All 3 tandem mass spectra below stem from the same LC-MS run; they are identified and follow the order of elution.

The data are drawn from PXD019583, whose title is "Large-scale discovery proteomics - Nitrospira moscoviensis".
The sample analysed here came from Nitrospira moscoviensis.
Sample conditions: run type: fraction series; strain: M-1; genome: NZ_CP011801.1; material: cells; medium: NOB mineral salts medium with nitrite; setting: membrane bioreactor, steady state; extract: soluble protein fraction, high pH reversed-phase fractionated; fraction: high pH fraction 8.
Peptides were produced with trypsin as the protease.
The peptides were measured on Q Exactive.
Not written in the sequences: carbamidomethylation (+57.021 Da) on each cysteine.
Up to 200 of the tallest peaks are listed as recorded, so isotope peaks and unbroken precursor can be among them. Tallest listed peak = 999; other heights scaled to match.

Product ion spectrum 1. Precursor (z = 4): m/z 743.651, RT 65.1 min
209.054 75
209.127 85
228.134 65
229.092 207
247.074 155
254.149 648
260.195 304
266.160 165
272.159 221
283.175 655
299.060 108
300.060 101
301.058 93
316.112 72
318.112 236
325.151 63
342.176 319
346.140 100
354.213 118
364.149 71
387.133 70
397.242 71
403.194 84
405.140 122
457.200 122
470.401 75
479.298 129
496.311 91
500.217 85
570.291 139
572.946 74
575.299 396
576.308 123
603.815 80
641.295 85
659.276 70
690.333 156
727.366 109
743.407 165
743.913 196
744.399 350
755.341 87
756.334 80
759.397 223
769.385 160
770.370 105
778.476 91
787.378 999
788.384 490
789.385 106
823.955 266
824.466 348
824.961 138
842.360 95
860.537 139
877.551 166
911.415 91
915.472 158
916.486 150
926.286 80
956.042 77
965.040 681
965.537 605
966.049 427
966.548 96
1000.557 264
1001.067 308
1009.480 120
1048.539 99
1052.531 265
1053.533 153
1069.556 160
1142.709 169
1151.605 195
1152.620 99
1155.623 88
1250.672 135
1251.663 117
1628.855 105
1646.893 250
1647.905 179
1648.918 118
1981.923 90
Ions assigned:
- y2 +IK, 260.195
- y5 +GEE, 575.299
- y6 +N[Deamidated], 690.333
- y7 +P, 787.378
- y8 +K, 915.472
- y9 +H, 1052.531
- y10 +V, 1151.605
- y11 +V, 1250.672
- y15, 1646.893
- y15^2, 823.955
- y18^2 +PGK, 965.040
- y19^2 +A, 1000.557
- b3 +LSA, 272.159
- b4 +M, 403.194
- y18-H2O^2, 956.042
- b3-H2O, 254.149
- b5-H2O, 500.217
- b8-NH3, 842.360
- internal-LN, 228.134
- internal-NN, 229.092
- internal-MD, 247.074
- internal-HK, 266.160
- internal-PGK, 283.175
- internal-GEE, 316.112
- internal-AMD, 318.112
- internal-LNN, 342.176
- internal-APGK, 354.213
- internal-PVTV, 397.242
- internal-SAMD, 405.140
- internal-DLNN, 457.200
- internal-PGKPV, 479.298
- internal-PVTVV, 496.311
- y5 M+1, 576.308
- y7 M+1, 788.384
- y7 M+2, 789.385
- y18^2 M+1, 965.537
- y19^2 M+1, 1001.067
- y9 M+1, 1053.533
- y15 M+1, 1647.905
- y15 M+2, 1648.918
Candidate: LSAMDLNNLAPGKPVTVVVHKPN[Deamidated]GEEIK
Estimated confidence: probable, 90%
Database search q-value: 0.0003 | Residues whose order the peaks leave open: L1-A3, D5-L9, P11-K13, P14-V17, G24-E26, I27-K28

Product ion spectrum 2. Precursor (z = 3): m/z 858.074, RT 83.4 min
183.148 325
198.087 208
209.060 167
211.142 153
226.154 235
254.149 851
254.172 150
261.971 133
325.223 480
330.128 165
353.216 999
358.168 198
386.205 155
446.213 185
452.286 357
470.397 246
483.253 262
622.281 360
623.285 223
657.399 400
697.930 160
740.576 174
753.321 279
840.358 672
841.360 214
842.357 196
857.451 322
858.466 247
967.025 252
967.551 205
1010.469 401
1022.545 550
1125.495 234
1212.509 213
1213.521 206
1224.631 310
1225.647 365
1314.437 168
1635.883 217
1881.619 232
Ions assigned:
- y6, 622.281
- y7 +M, 753.321
- y8 +S, 840.358
- y10 +GI, 1010.469
- y11 +D, 1125.495
- y12 +S, 1212.509
- b5, 358.168
- y4-H2O, 446.213
- y6 M+1, 623.285
- y8 M+1, 841.360
- y8 M+2, 842.357
- y12 M+1, 1213.521
Candidate: AAGGTPIEYNTIAVSDGISMGTEGMK at M+2
Estimated confidence: probable, 90%
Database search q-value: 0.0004 | Residues whose order the peaks leave open: A1-T5, P6-V14, G17-I18, G21-K26

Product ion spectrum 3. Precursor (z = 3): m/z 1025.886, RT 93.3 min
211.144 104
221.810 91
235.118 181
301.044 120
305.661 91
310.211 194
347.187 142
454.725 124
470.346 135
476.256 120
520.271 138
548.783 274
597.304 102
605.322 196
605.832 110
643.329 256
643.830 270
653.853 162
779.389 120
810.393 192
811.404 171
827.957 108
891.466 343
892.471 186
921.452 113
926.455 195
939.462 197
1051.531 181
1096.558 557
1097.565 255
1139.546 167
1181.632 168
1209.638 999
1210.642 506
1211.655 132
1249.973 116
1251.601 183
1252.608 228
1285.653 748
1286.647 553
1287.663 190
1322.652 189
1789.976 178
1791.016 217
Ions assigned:
- y3 +AEK, 347.187
- y7, 810.393
- y9 +LQ, 1051.531
- y11 +PH, 1285.653
- y11^2, 643.329
- b8, 926.455
- b9^2 +L, 520.271
- b10 +G, 1096.558
- b10^2, 548.783
- b11 +L, 1209.638
- b11^2, 605.322
- b12^2 +P, 653.853
- b17, 1789.976
- b8-H2O^2, 454.725
- internal-LP, 211.144
- internal-PH, 235.118
- internal-LPV, 310.211
- internal-PHLQ, 476.256
- y11^2 M+1, 643.830
- y7 M+1, 811.404
- b10 M+1, 1097.565
- b11 M+1, 1210.642
- b11 M+2, 1211.655
- y11 M+1, 1286.647
Candidate: RPEEAETLLGLPVLASIPHLQTAYQAEK at M+1
Estimated confidence: probable, 90%
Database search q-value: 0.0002 | Residues whose order the peaks leave open: R1-L8, V13-I17, P18-H19, L20-Q21, T22-Q25, A26-K28